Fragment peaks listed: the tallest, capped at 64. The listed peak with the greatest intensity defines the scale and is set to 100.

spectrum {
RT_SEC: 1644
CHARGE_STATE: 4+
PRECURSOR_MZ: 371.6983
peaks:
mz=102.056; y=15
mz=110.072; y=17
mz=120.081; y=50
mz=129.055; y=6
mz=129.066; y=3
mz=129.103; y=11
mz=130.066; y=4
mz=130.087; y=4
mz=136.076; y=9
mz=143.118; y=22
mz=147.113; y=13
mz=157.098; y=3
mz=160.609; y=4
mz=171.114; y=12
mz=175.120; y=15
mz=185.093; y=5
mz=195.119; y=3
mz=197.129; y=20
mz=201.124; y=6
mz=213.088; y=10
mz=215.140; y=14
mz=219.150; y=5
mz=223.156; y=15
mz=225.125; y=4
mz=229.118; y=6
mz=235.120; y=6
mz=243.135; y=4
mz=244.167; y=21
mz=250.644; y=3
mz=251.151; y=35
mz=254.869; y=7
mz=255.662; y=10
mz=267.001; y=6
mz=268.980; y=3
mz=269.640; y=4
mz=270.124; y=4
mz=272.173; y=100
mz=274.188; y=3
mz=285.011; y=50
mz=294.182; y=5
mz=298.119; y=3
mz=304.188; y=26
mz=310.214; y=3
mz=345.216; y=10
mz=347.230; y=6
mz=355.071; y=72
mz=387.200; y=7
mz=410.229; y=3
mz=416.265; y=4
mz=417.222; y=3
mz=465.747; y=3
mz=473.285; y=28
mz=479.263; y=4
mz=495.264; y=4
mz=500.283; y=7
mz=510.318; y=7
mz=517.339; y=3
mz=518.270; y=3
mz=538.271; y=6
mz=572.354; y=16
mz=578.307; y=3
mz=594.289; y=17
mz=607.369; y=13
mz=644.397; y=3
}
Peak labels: y1 +R 175.120, y2 +V 274.188, y4 +HV 510.318, y4++ 255.662, y5 +P 607.369, y5++ 304.188, y7++ +PD 410.229, b2 +HL 251.151, y8-H2O++ 465.747, b4-H2O 417.222, b5-H2O 518.270, a2 223.156, precursor+++ 495.264, Imm-E 102.056, Imm-H 110.072
Putative IDs:
1. HLPSTEPDPHVVR: 99%
PTMs: none; Elemental formula: C65H102N20O20; Calculated mass: 1482.7579 Da; Matched intensity: 22%; Bond coverage: 6 of 12; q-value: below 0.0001; Source protein: Heterogeneous nuclear ribonucleoprotein U-like protein 1 (HNRNPUL1, Q9BUJ2); Residues the ladder does not order: H1-L2, P3-E6, P7-D8, H10-V11

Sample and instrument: Sample origin: Homo sapiens. The sample: strain: U-2 OS; material: cells. Cleavage enzyme: trypsin. MS2 spectra: HCD, acquired on Q Exactive HF.